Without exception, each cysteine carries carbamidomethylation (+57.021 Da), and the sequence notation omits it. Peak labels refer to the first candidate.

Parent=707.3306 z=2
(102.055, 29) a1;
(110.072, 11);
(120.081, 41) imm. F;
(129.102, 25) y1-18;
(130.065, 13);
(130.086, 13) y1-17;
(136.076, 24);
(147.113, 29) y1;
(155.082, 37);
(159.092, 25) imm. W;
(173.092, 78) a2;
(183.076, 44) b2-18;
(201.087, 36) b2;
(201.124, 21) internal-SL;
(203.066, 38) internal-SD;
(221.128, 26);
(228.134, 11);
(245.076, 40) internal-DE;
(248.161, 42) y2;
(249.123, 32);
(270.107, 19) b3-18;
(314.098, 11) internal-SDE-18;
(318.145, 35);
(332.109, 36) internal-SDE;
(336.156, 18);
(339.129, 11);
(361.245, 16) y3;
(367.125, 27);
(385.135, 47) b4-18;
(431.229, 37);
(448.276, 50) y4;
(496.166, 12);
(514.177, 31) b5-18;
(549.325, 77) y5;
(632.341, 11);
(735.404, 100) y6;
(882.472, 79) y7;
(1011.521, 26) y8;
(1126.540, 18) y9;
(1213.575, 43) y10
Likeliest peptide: EASDEFWTSLTK (99%)
PTMs: none
Theoretical neutral mass: 1412.6460 Da
Intensity explained: 77%
Cleavages seen: 10 of 11
Protein's organism: Giardia intestinalis
Precursor neutral mass: 1412.647 Da
Residues whose order the peaks leave open: E1-A2

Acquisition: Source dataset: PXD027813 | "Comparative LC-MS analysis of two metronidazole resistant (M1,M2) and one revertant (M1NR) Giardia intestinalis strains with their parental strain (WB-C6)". The origin of the sample is Giardia lamblia ATCC 50803. Sample conditions: material: trophozoite cells; medium: TYI-S-33; strain: WB-C6; genotype: parental, metronidazole sensitive. Digestion enzyme: trypsin. Spectra from Q Exactive Plus, fragmentation method HCD.